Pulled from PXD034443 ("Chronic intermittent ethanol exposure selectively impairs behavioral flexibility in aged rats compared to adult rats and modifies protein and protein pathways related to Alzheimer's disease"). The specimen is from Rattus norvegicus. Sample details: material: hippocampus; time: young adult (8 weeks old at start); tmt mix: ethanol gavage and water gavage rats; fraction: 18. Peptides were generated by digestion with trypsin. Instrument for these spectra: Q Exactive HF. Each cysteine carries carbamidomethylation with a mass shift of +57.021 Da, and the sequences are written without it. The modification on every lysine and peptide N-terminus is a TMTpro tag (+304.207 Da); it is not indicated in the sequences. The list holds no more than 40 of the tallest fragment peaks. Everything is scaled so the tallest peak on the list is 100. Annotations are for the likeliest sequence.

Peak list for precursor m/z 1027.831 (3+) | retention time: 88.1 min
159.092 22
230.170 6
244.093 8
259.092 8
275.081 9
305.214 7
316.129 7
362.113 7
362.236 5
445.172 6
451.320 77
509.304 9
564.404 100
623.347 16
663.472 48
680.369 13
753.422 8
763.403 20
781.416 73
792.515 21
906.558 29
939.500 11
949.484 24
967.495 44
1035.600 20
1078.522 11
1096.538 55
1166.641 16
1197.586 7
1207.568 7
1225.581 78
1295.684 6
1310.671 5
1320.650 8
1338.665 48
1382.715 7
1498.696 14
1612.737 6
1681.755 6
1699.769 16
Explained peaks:
ion	m/z
y1 +K	451.32
y2 +L	564.40
y3 +V	663.47
y4 +E	792.52
y5 +N	906.56
y6 +E	1035.60
y7 +M	1166.64
y8 +E	1295.68
y9 +S	1382.72
b1 +G	362.24
b2 +F	509.30
b3 +N	623.35
b4 +G	680.37
b5 +T	781.42
b6 +W	967.50
b7 +E	1096.54
b8 +E	1225.58
b9 +L	1338.67
b10 +C	1498.70
b11 +N	1612.74
b12 +S	1699.77
b5-H2O	763.40
b6-H2O	949.48
b7-H2O	1078.52
b8-H2O	1207.57
b9-H2O	1320.65
b12-H2O	1681.76
a5	753.42
a6	939.50
a8	1197.59
a9	1310.67
int EN	244.09
int EE	259.09
int CN	275.08
int WE	316.13
int CNS	362.11
int WEE	445.17
imm. W	159.09
cleaved tag	305.21
Matches:
#1 GFNGTWEELCNSSEMENEVLK (confidence 99%)
Modified residues: only the fixed ones; Monoisotopic mass: 3080.4716 Da; Bond coverage: 20 of 20; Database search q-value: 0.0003; From protein: Fatty acid CoA ligase Acsl3 (Acsl3, Q63151); Location: 640-660; Species: Rattus norvegicus; Observed mass: 3080.471 Da; Residues whose order the peaks leave open: none